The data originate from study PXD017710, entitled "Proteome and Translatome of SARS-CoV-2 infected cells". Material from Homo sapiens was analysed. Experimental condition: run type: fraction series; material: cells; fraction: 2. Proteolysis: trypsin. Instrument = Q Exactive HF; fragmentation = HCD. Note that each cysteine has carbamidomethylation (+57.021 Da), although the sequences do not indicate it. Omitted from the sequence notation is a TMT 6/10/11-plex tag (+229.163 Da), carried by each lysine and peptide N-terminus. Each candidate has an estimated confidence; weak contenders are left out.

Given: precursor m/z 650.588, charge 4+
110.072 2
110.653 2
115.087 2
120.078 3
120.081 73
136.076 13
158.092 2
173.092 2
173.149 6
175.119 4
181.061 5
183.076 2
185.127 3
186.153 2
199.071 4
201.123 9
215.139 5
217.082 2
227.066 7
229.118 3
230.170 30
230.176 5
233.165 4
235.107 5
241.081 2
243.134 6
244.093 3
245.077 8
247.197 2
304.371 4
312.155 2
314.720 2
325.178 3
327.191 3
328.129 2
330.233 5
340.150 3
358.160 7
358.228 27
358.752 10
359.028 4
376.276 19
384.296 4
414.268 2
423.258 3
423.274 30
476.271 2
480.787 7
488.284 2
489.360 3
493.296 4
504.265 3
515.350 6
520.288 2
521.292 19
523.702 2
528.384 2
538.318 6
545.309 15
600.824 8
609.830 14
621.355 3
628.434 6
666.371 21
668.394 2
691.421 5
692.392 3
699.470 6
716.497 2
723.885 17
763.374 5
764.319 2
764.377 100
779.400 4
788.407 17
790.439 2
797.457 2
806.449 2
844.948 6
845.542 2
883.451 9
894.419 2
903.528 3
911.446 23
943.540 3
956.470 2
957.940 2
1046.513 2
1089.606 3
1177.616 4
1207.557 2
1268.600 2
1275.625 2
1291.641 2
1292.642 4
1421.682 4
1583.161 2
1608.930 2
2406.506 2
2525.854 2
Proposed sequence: QYQDFLEDLEEDEAIRK
Certainty: 0.99
Calculated mass: 2598.3219 Da; Explained intensity: 79%; Bond coverage: 13 of 16; Organism: Homo sapiens; Order not fixed by the main ion series: Q3-D4, A14-R16
Assignments:
  120.081 Imm-F
  136.076 Imm-Y
  185.127 internal AI
  201.123 internal DL-28
  215.139 internal LE-28
  217.082 internal ED-28
  227.066 internal ED-18
  229.118 internal DL
  230.170 tag ion
  243.134 internal LE
  244.093 internal QD
  245.077 internal ED
  314.720 y3-17^2+
  330.233 a1
  340.150 internal LED-18
  358.160 internal LED
  358.228 b1
  358.752 y4^2+
  376.276 y1
  414.268 y5-18^2+
  423.274 y5^2+
  480.787 y6^2+
  493.296 a2
  504.265 b2-17
  515.350 y2-17
  521.292 b2
  545.309 y7^2+
  600.824 y8-18^2+
  609.830 y8^2+
  621.355 a3
  628.434 y3-17
  666.371 y9^2+
  699.470 y4-17
  716.497 y4
  723.885 y10^2+
  764.377 b4
  779.400 y11-18^2+
  788.407 y11^2+
  844.948 y12^2+
  845.542 y5
  883.451 a5
  894.419 b5-17
  911.446 b5
  943.540 y6-17
  1089.606 y7
  1268.600 b8